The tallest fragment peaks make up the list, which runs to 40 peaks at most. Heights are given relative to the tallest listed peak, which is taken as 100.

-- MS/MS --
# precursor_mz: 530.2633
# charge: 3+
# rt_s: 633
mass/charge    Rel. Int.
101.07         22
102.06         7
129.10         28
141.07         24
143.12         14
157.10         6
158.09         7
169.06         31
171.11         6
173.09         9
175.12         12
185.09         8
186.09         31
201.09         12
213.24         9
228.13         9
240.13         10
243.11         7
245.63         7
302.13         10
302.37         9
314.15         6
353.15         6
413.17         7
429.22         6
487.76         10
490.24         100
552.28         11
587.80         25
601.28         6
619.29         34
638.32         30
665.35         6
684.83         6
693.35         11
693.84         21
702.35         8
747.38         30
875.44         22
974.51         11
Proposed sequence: ANQTAEVQKEPSMR (99%)
Modified residues: none
Formula: C64H109N21O24S
Calculated mass: 1587.7675 Da
Matched intensity: 80%
Bond coverage: 10 of 13
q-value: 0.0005
Taxon: Legionella pneumophila
Measured neutral mass: 1587.768 Da
Order not fixed by the main ion series: A1-N2, P11-M13
Fragment matches: y1 at 175.12, y4 at 490.24, y4++ at 245.63, y5 at 619.29, y6 at 747.38, y7 at 875.44, y8 at 974.51, y8++ at 487.76, y9++ at 552.28, y10++ at 587.80, y11++ at 638.32, y12++ at 702.35, b2 at 186.09, b3 at 314.15, y5-H2O at 601.28, y7-H2O++ at 429.22, y12-H2O++ at 693.35, y12-NH3++ at 693.84, b2-NH3 at 169.06, a2 at 158.09, int PS-CO at 157.10, int TA at 173.09, int PS at 185.09, int AE at 201.09, int VQ at 228.13, int NQ at 243.11, int TAE at 302.13, imm Q at 101.07, imm E at 102.06

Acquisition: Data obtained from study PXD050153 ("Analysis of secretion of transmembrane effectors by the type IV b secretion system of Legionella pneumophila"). The specimen is from Legionella pneumophila. Proteins were subjected to digestion with trypsin. How were the spectra acquired? On Q Exactive, using HCD.